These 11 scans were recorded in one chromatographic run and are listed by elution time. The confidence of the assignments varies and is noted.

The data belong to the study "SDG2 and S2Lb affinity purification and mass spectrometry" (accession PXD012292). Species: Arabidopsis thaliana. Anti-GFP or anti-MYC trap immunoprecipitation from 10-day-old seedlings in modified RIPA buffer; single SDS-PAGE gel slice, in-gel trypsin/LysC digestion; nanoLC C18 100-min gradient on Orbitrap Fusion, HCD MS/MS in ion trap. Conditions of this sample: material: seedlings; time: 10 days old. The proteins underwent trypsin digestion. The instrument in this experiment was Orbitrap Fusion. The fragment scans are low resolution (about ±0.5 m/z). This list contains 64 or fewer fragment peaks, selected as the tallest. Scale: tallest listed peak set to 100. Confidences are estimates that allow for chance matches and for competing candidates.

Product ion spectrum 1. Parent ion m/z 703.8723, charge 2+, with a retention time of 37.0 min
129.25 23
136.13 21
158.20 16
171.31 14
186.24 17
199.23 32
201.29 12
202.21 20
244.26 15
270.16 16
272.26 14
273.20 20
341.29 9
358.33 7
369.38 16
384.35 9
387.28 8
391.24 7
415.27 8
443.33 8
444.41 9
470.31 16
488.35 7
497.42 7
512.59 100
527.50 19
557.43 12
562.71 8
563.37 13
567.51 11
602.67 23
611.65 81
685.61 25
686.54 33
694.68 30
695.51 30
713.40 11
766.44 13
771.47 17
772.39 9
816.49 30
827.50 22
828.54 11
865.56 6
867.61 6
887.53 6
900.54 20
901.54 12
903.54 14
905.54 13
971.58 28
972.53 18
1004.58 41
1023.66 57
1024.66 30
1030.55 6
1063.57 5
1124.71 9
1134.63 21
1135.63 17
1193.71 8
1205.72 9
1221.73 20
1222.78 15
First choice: NAPTPVNAN(+0.98)GVVPR (good, 95%)
PTMs: deamidation on N9; Order taken from the database: N1-A2, P5-V6, A8-N9, P13-R14
What each peak is: y10++ at 512.59, y12++ at 611.65, y10 at 1023.66, y10 M+1 at 1024.66, y8 at 827.50, y12 at 1221.73, y5 at 527.50, b2 at 186.24, y4 at 470.31, a2 or y1-NH3 at 158.20, y12 M+1 at 1222.78, y2 at 272.26, b6-NH3 at 563.37, y7 at 713.40, y8 M+1 at 828.54, y11 at 1124.71, b4 at 384.35

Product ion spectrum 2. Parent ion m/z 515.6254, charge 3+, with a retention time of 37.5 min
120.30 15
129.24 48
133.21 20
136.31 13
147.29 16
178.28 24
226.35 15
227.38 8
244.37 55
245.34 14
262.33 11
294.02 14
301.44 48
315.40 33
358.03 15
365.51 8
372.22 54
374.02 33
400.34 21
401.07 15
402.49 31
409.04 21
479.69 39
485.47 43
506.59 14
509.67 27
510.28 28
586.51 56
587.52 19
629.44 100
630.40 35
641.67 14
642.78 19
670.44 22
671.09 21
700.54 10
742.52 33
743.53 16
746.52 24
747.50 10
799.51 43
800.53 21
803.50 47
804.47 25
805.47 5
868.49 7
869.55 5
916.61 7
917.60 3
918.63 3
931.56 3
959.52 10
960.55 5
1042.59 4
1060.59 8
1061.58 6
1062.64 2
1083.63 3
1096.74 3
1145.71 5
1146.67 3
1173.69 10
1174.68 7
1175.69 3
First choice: (+42.01)-YGRPLLGC(+57.02)TIKPK (fair, 75%); or none of these (speculative, 25%)
What each peak is: b5 at 629.44, y5 at 586.51, y2 at 244.37, y1-H2O at 129.24, y7 at 803.50, b7 at 799.51, y4 at 485.47, b5 M+1 at 630.40, y6++ at 374.02, b5++ at 315.40, b6 at 742.52, y7++ at 402.49, precursor-H2O+++ at 509.67, y7 M+1 at 804.47, y6 at 746.52, y12++ at 670.44, b7 M+1 at 800.53, b7++ at 400.34, y1 at 147.29, b6 M+1 at 743.53, y5++ at 294.02, y9-H2O++ at 506.59, immonium Y at 136.31, b10 at 1173.69, y6 M+1 at 747.50, b8 at 959.52, b9 at 1060.59, b10 M+1 at 1174.68, y8 at 916.61, b9 M+1 at 1061.58, b8 M+1 at 960.55, b9-H2O at 1042.59, y8 M+1 at 917.60

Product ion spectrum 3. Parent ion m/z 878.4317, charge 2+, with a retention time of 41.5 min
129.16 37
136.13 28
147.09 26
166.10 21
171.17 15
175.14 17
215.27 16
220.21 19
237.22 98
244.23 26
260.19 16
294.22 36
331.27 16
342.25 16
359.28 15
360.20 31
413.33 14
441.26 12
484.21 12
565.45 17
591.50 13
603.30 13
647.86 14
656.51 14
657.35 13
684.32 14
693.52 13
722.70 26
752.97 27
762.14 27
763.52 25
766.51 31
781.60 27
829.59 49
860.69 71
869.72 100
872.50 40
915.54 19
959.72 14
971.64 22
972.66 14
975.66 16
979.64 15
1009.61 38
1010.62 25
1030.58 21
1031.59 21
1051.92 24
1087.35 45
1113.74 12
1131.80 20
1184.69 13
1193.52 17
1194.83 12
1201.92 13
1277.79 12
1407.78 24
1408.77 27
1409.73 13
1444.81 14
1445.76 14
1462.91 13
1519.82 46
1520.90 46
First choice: VHGW(+15.99)ETDDVEQIAIK (fair, 75%); or none of these (speculative, 25%)
What each peak is: precursor-H2O++ at 869.72, b2 at 237.22, y13 at 1519.82, y13 M+1 at 1520.90, y1-H2O at 129.16, b3 at 294.22, b12-NH3 at 1408.77, y1 at 147.09, b12-H2O at 1407.78, y9 at 1030.58, y10 at 1131.80, y8 at 915.54, y2 at 260.19, y3 at 331.27, y12-H2O at 1444.81, y12-H2O M+1 at 1445.76, y12 at 1462.91, b12-NH3 M+1 at 1409.73, b10 at 1184.69, y10-H2O at 1113.74

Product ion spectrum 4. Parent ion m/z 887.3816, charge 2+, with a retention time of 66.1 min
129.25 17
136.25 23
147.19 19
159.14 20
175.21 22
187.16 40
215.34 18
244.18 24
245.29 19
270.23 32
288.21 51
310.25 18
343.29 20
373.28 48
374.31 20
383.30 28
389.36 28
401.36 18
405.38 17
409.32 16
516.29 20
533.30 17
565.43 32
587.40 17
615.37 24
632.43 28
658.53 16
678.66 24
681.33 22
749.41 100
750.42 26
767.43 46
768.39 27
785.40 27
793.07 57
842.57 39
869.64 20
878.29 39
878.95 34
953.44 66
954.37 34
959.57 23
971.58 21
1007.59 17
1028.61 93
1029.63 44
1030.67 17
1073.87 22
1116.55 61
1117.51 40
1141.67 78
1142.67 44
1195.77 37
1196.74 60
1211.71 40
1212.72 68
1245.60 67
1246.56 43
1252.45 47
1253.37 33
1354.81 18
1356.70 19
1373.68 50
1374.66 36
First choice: GETLQEYWW(+15.99)C(+57.02)TER (good, 90%)
PTMs: oxidation on W9 and carbamidomethylation on C10; Order taken from the database: G1-E2, T11-E12
What each peak is: y8 at 1245.60, y6 at 953.44, y7 at 1116.55, b3 at 288.21, y9 at 1373.68, a4 at 373.28, y5 at 767.43, y8 M+1 at 1246.56, b2 at 187.16, y7 M+1 at 1117.51, precursor-H2O++ at 878.29, y9 M+1 at 1374.66, y6 M+1 at 954.37, y4 at 565.43, b3-H2O at 270.23, b4-H2O at 383.30, y11-H2O++ at 785.40, y5 M+1 at 768.39, immonium Y at 136.25, y1 at 175.21, y9-NH3 at 1356.70, b4 at 401.36, b8 at 1007.59, y3 at 405.38, b6 at 658.53

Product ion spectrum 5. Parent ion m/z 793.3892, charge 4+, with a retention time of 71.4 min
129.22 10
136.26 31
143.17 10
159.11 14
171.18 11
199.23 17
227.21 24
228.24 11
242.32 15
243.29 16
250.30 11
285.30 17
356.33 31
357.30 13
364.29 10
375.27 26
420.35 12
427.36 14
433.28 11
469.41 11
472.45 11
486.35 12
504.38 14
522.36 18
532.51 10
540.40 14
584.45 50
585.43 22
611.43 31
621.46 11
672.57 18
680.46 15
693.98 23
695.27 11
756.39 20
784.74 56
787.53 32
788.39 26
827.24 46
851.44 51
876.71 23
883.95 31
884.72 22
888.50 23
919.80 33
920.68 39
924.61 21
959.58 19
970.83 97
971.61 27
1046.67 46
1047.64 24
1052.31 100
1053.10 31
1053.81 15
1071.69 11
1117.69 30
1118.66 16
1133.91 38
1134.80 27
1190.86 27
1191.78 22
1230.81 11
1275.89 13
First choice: ASTDFVGLNYYTSVFSN(+0.98)HLEKPDPSKPR (good, 90%)
PTMs: deamidation on N17; Order taken from the database: A1-S2, T3-D4, G7-L8, F15-L19, K21-D23, P24-R28
What each peak is: y18++ at 1052.31, y17++ at 970.83, y5 at 584.45, y14++ at 827.24, y19++ at 1133.91, y16++ at 919.80, y23+++ at 883.95, immonium Y at 136.26, y20++ at 1190.86, b4 at 375.27, b9-NH3 at 888.50, y15++ at 876.71, y5 M+1 at 585.43, y8 at 924.61, y19+++ at 756.39, b5 at 522.36, y9 at 1053.81, b2 at 159.11, b5-H2O at 504.38, y22++ at 1275.89, b6 at 621.46, y4-H2O at 469.41

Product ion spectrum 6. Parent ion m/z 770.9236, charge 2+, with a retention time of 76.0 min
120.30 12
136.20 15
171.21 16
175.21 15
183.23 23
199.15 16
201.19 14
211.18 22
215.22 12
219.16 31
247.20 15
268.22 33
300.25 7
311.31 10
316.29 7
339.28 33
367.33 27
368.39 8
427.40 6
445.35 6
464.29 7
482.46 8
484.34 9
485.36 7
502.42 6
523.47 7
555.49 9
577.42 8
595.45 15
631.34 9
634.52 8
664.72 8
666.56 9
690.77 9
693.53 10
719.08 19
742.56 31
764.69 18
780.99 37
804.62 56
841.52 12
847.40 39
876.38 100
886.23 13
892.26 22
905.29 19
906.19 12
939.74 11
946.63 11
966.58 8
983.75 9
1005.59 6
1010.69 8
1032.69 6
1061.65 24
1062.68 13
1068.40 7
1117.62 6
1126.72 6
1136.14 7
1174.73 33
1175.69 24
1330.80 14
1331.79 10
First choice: (+26.02)-LAGVLDVYEAHLSK (fair, 80%); or none of these (speculative, 20%)
What each peak is: y7 at 847.40, a4 at 339.28, y10 at 1174.73, b3 at 268.22, b4 at 367.33, y9 at 1061.65, y10 M+1 at 1175.69, a2 at 183.23, b2 at 211.18, immonium Y at 136.20, b6 at 595.45, y12 at 1330.80, y9 M+1 at 1062.68, y8 at 946.63, y12 M+1 at 1331.79, y4 at 484.34, y5 at 555.49, b6-H2O at 577.42, b4 M+1 at 368.39

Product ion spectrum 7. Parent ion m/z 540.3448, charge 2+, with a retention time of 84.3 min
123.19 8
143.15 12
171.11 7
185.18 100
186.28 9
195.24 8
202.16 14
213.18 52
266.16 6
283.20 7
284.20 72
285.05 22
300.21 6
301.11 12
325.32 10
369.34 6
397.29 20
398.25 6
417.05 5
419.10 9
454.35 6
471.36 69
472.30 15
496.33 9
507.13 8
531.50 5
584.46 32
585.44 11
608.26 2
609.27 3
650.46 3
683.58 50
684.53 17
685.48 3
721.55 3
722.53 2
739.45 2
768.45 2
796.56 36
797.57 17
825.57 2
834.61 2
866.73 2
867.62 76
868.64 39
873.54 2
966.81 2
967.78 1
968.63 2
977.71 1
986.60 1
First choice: (+42.01)-AVALVLPNLK (fair, 80%); or none of these (speculative, 20%)
What each peak is: a2 at 185.18, y8 at 867.62, b3 at 284.20, y4 at 471.36, b2 at 213.18, y6 at 683.58, y8 M+1 at 868.64, y7 at 796.56, y5 at 584.46, b4 at 397.29, y6 M+1 at 684.53, y7 M+1 at 797.57, y4 M+1 at 472.30, y5 M+1 at 585.44, b5 at 496.33, b2-H2O at 195.24, y4-NH3 at 454.35, b3-H2O at 266.16, b4 M+1 at 398.25, a4 at 369.34, precursor-H2O++ at 531.50, y9 at 966.81, y9 M+1 at 967.78

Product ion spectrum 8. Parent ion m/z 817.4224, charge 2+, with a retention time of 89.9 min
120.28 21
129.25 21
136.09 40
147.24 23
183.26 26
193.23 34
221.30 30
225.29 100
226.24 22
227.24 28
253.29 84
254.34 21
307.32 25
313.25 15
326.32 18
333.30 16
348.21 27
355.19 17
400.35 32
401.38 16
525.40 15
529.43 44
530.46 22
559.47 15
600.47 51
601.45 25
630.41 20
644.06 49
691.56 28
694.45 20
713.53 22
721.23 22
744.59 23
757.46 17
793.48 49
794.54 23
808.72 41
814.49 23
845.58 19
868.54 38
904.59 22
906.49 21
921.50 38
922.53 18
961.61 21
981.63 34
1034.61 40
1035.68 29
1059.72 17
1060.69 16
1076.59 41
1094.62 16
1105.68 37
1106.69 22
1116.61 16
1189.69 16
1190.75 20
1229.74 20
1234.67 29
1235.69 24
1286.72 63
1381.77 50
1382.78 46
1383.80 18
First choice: (+26.02)-LLFEALQYSHVC(+57.02)K (good, 85%); or none of these (speculative, 15%)
PTMs: an acetaldehyde adduct on the N-terminus and carbamidomethylation on C12; Order taken from the database: L1-L2, S9-V11
What each peak is: a2 at 225.29, b2 at 253.29, b5 at 600.47, y11 at 1381.77, y6 at 793.48, y11 M+1 at 1382.78, b4 at 529.43, precursor-H2O++ at 808.72, immonium Y at 136.09, y8 at 1034.61, y7 at 921.50, y9 at 1105.68, b3 at 400.35, y8 M+1 at 1035.68, y10 at 1234.67, y11++ at 691.56, b5 M+1 at 601.45, y2 at 307.32, y10 M+1 at 1235.69, b12++ at 744.59, y1 at 147.24, y6 M+1 at 794.54, y9 M+1 at 1106.69, y7-NH3 at 904.59, b6 at 713.53, immonium F at 120.28, y1-H2O at 129.25, y5 at 630.41, y7 M+1 at 922.53, y4-H2O at 525.40

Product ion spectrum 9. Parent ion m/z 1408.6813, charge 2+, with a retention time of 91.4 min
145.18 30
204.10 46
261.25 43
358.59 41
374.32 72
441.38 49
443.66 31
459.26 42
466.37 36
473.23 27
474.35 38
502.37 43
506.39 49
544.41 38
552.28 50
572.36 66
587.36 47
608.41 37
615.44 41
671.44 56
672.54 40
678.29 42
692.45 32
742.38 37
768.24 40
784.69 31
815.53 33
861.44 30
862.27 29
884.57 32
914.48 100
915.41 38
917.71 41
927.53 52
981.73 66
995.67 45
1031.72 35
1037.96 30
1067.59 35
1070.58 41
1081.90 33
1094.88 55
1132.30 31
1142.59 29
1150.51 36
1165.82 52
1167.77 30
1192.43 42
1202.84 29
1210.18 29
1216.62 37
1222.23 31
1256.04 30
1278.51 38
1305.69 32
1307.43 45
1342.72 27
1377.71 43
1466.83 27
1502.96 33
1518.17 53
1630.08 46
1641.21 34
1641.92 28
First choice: IM(+15.99)ILGAGPIVIGQAC(+57.02)EFDYSGTQAC(+57.02)K via the M+1 peak (fair, 70%); or none of these (speculative, 30%)
What each peak is: y8 at 914.48, b3 at 374.32, b10 at 981.73, b11 at 1094.88, y4 at 506.39, b2 at 261.25, b6 at 615.44, b5 at 544.41, y8 M+1 at 915.41, y24++ at 1278.51, y11 at 1305.69, y15++ at 861.44, y25-H2O++ at 1342.72

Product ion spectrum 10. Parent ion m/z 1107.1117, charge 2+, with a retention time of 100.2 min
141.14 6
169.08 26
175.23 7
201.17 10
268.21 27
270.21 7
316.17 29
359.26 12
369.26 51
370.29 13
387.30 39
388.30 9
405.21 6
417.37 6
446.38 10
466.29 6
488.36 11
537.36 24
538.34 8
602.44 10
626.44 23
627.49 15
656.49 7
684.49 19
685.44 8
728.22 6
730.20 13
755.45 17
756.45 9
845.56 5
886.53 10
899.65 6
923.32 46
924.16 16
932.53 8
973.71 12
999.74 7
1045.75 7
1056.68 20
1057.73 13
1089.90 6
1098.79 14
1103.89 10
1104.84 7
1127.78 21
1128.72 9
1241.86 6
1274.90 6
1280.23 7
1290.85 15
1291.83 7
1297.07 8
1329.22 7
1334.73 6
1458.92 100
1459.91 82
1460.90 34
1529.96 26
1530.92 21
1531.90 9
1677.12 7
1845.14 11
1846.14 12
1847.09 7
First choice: (+26.02)-AAVTPAFAPAYAGINGLGVSLAR (good, 90%)
PTMs: an acetaldehyde adduct on the N-terminus; Order taken from the database: A1-A2, P9-A10, N15-L17, G18-V19, L21-A22
What each peak is: y15 at 1458.92, y15 M+1 at 1459.91, b4 at 369.26, y19++ or b10 at 923.32, b3 at 268.21, b2 at 169.08, y16 at 1529.96, b6 at 537.36, y16 M+1 at 1530.92, y12 at 1127.78, y11 at 1056.68, b7 at 684.49, b8 at 755.45, y13 at 1290.85, y15++ at 730.20, y11 M+1 at 1057.73, b4 M+1 at 370.29, y19 M+1 at 1846.14, y3 at 359.26, y20++ at 973.71, y19 at 1845.14, y6 at 602.44, y4 at 446.38, y9 at 886.53, y12 M+1 at 1128.72, b8 M+1 at 756.45, b7 M+1 at 685.44, b6 M+1 at 538.34, y17 at 1677.12, y13 M+1 at 1291.83, y10 at 999.74, y1 at 175.23, a7 at 656.49, b5 at 466.29, a2 at 141.14

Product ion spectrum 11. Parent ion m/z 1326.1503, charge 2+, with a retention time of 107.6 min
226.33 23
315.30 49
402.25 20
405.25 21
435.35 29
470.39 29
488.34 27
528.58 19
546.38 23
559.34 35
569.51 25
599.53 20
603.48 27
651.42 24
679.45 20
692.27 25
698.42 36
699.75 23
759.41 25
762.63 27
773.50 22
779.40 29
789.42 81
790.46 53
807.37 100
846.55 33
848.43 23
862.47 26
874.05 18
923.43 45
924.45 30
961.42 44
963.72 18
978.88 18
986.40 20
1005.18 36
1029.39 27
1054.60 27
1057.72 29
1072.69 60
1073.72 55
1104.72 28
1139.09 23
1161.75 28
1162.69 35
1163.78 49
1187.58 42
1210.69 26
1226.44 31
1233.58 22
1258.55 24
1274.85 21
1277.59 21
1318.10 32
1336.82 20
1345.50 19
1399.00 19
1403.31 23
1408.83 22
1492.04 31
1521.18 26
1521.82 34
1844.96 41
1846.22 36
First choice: LTGTDVGYPGGLWFDPLGW(+15.99)GSGSPAK (speculative, 25%); or LTGTDVGYPGGLWFDP(+15.99)LGWGSGSPAK (speculative, 10%); or none of these (fair, 65%)
The fragments leave the site open.
What each peak is under the best match: b8 at 807.37, b8-H2O at 789.42, y11 at 1072.69, b8-H2O M+1 at 790.46, y3 at 315.30, y18++ at 923.43, b10 at 961.42, y12 at 1187.58, y18 at 1844.96, a6 at 559.34, b5-H2O at 470.39, a8 at 779.40, y7 at 603.48, y11-H2O at 1054.60, b5 at 488.34, y9 at 862.47, b6-H2O at 569.51, y6 at 546.38, y4 at 402.25